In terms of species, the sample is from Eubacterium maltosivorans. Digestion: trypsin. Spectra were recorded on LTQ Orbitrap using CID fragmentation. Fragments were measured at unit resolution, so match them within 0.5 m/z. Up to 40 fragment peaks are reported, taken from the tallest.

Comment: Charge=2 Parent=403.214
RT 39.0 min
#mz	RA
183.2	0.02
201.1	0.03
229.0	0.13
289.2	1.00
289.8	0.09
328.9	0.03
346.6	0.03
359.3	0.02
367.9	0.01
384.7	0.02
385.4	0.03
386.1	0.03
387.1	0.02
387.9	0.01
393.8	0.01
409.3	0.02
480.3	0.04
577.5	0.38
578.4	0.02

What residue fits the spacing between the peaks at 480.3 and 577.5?
Spacing 97.2 -> proline (P), residue mass 97.1.

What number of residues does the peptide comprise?
7 residues in total.

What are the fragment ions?
201.1 a2, 229.0 b2, 289.2 y5^2+, 409.3 y3, 480.3 y4, 577.5 y5, 578.4 y5 M+1

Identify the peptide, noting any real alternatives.
#1 LDPASFR - highly likely

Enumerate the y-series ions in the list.
y3, y4 and y5.